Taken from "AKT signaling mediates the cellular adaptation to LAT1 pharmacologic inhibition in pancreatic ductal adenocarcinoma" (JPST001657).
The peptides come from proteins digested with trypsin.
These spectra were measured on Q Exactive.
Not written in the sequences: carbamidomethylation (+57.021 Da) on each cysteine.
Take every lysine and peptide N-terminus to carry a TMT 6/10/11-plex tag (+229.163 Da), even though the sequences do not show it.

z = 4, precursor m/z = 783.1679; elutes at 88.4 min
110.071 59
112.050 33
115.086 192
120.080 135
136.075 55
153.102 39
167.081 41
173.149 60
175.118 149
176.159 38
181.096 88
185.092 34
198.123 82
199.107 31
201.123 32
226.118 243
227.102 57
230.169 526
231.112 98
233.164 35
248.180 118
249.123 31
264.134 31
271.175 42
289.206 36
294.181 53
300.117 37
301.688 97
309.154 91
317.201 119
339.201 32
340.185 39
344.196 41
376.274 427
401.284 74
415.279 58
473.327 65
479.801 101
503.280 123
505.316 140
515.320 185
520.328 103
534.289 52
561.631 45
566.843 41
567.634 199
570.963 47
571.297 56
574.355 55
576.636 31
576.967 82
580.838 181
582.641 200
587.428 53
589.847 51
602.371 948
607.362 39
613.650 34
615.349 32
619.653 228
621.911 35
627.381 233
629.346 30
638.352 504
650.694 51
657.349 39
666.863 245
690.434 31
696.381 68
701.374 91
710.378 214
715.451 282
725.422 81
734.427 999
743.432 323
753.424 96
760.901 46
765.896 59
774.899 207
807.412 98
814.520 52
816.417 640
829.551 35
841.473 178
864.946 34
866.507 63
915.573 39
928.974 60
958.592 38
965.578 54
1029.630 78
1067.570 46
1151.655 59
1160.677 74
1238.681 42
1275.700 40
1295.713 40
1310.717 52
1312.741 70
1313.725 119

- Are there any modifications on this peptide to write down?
  Yes, as follows: phosphorylation on T11.

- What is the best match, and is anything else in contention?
  KIEEAMDGSET[+79.9663]PQLFTVLPEK
Probability: 95%
Other candidates: KIEEAMDGS[+79.9663]ETPQLFTVLPEK (prob. 5%)
Localization is not certain.

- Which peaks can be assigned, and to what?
  120.080: imm(F); 198.123: PQ-CO internal; 199.107: PE-CO internal; 201.123: TV internal; 226.118: PQ internal; 227.102: PE internal; 230.169: tag ion; 231.112: FT-H2O internal; 249.123: FT internal; 301.688: y3(2+); 339.201: PQL internal; 340.185: LPE internal; 376.274: y1; 415.279: b3(2+); 479.801: b4(2+); 505.316: y2; 515.320: b5(2+); 580.838: b6(2+); 587.428: b1; 602.371: y3; 629.346: b7-H2O(2+); 638.352: b7(2+); 666.863: b8(2+); 701.374: b9-H2O(2+); 710.378: b9(2+); 715.451: y4; 765.896: b10-H2O(2+); 774.899: b10(2+); 814.520: y5; 816.417: b11-H3PO4(2+); 829.551: b3; 864.946: b12-H3PO4(2+); 915.573: y6; 928.974: b13-H3PO4(2+); 958.592: b4; 1029.630: b5; 1160.677: b6; 1275.700: b7